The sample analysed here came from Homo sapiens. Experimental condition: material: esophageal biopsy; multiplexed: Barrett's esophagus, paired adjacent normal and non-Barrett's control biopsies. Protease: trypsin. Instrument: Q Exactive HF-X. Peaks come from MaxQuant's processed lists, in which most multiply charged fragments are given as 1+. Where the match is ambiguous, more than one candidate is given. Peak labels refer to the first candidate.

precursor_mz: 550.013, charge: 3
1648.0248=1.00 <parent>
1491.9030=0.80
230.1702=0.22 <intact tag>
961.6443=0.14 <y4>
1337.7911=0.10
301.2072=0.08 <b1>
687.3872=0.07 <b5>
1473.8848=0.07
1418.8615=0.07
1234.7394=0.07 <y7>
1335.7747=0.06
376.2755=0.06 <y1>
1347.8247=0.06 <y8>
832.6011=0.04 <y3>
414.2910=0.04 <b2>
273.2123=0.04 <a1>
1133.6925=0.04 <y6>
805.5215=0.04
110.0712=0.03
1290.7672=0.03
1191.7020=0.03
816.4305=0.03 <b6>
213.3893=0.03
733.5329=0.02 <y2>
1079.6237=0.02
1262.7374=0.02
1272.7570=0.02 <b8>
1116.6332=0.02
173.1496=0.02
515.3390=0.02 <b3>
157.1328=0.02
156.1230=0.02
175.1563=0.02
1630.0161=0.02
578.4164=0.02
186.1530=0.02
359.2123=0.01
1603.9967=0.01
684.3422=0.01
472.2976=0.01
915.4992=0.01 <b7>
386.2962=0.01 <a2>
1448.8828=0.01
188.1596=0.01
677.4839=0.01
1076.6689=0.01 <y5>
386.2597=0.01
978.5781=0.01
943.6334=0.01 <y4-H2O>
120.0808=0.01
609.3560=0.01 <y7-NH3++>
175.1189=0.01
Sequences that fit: {"[TMT6plex]-ALTGDEVK[TMT6plex]K[TMT6plex]": "99%"}
Molecular formula: C65[13C]12H133N14[15N]3O21 | Intensity explained: 56% | Bond coverage: 8 of 8 | Precursor neutral mass: 1647.017 Da | Termini: one end was not made by the enzyme